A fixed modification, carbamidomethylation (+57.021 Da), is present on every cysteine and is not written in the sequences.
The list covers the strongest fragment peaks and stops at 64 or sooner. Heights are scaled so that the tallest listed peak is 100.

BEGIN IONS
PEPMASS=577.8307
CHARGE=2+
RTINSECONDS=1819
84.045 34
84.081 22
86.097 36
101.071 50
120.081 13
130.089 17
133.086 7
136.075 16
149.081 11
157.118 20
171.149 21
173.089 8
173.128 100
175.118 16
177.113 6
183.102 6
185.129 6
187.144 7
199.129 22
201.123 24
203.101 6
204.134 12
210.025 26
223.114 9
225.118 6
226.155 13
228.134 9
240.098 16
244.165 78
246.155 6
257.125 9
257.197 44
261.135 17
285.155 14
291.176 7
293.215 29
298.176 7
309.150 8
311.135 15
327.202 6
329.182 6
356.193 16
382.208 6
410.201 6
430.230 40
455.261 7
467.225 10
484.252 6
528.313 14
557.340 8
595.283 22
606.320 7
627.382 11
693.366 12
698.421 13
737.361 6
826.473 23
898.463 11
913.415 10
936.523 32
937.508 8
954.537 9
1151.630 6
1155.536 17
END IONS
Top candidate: TVQQAVNAVPK (confidence 99%)
Modifications: none
Calculated monoisotopic mass: 1153.6455 Da
Precursor error: +1.1 ppm
Bond coverage: 6 of 10
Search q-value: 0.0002
Stretches of unproven order: T1-V2, N7-V9, P10-K11
Assignments:
* 244.165 = y2
* 528.313 = y5
* 627.382 = y6
* 698.421 = y7
* 826.473 = y8
* 954.537 = y9
* 201.123 = b2
* 329.182 = b3
* 130.089 = y1-NH3
* 226.155 = y2-H2O
* 937.508 = y9-NH3
* 173.128 = a2
* 285.155 = AVN internal
* 356.193 = VQQ internal
* 382.208 = NAVP internal
* 84.045 = immonium Q-NH3
* 84.081 = immonium K-NH3
* 101.071 = immonium Q

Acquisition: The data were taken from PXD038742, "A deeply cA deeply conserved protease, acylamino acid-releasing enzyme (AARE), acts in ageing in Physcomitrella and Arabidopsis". Enzymatic digestion was performed using trypsin. Instrument for these spectra: Q Exactive.